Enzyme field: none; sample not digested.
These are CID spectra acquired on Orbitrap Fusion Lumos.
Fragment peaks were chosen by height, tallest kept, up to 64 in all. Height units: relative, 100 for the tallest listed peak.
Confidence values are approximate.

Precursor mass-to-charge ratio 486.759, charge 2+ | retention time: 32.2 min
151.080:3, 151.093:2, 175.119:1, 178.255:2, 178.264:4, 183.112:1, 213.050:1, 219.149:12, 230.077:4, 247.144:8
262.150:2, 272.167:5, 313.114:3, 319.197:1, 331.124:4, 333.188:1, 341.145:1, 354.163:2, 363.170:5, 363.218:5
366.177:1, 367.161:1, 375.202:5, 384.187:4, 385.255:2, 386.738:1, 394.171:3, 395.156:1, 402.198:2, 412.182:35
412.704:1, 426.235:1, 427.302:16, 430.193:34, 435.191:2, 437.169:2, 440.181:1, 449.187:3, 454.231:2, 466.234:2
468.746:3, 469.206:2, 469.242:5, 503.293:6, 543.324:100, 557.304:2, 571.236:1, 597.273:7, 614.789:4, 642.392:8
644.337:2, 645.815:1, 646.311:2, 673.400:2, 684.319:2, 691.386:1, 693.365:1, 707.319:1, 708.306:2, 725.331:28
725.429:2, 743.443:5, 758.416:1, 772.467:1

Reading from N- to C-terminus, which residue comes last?
Arginine (R).

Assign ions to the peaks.
543.324 (y5+), 412.182 (b4-H2O+), 430.193 (b4+), 642.392 (y6+), 272.167 (y5++), 743.443 (y7+), 363.218 (y7-H2O++), 230.077 (b2+), 331.124 (b3+), 313.114 (b3-H2O+), 262.150 (y2+), 725.429 (y7-H2O+), 402.198 (a4+), 175.119 (y1+), 213.050 (b2-NH3+), 333.188 (y3+)

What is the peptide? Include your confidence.
* DNTVPLASR (confidence 0.99)
Apparently also in the isolation window: FVQMM[Oxidation]TAK, charge 2, m/z 486.24; its peaks: 247.144 (b2+), 319.197 (y3+), 375.202 (b3+), 466.234 (y4+), 597.273 (y5+), 725.331 (y6+)